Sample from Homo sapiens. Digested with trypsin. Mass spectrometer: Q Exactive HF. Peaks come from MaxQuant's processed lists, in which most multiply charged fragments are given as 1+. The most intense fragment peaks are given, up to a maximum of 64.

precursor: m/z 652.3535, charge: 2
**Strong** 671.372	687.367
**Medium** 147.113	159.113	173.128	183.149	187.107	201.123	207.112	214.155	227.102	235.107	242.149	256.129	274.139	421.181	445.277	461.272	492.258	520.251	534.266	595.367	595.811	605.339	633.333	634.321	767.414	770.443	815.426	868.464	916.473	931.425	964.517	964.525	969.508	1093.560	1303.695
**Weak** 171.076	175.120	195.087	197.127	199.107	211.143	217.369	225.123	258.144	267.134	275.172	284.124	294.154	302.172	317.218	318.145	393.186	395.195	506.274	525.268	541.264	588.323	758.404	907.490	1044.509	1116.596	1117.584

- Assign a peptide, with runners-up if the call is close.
  LPEGHVPEGAGLK
Probability: 0.99

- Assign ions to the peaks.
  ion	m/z
y1+	147.113
a2+	183.149
b2+	211.143
internal-AGL	242.149
internal-PEG	284.124
internal-GHV	294.154
y3+	317.218
internal-PEGH	421.181
y5+	445.277
a5+	506.274
internal-PEGHV	520.251
internal-PEGAGL	525.268
b5+	534.266
y12++	595.811
a6+	605.339
b6+	633.333
y7+	671.372
y8+	770.443
y9+	907.490
y10+	964.517
b11+	1044.509
y11+	1093.560
p+	1303.695

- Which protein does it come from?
  Protein AHNAK2 (AHNAK2, Q8IVF2), residues 2056 to 2068.

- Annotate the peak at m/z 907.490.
  The peak at m/z 907.490 is the ion y9+, which here means the last 9 residues (HVPEGAGLK), charge 1+.